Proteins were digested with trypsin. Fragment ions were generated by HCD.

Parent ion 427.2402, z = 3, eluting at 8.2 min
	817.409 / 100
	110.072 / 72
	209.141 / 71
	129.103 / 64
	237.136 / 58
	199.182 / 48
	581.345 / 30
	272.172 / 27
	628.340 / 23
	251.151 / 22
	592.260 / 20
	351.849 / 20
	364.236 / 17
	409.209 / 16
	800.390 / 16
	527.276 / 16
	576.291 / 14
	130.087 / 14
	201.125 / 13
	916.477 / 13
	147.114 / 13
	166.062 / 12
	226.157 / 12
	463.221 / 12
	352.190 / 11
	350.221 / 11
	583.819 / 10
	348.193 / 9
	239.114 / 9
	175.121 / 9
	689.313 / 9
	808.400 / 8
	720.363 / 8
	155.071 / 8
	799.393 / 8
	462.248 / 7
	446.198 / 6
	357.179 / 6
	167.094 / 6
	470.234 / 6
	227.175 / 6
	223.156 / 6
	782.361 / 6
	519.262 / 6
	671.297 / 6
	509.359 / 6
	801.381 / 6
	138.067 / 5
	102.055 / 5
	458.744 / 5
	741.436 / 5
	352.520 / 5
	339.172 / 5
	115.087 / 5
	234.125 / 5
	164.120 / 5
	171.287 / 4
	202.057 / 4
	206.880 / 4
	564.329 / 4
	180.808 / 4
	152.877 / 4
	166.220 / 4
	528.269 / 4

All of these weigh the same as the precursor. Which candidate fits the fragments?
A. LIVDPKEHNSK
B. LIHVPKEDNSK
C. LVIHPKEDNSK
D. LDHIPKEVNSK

B; LIHVPKEDNSK. Series b and y, matched ions: 5 for A, 13 for B, 8 for C and 4 for D.

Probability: 99%
Marked peaks: 147.114 (y1) | 348.193 (y3) | 463.221 (y4) | 592.260 (y5) | 720.363 (y6) | 817.409 (y7) | 409.209 (y7 2+) | 916.477 (y8) | 458.744 (y8 2+) | 527.276 (y9 2+) | 351.849 (y9 3+) | 583.819 (y10 2+) | 227.175 (b2) | 364.236 (b3) | 129.103 (y1-H2O) | 130.087 (y1-NH3) | 446.198 (y4-NH3) | 799.393 (y7-H2O) | 800.390 (y7-NH3) | 223.156 (b4-H2O 2+) | 199.182 (a2) | 209.141 (internal-HV-CO) | 226.157 (internal-PK) | 237.136 (internal-HV) | 251.151 (internal-IH) | 350.221 (internal-IHV) | 102.055 (imm E) | 110.072 (imm H)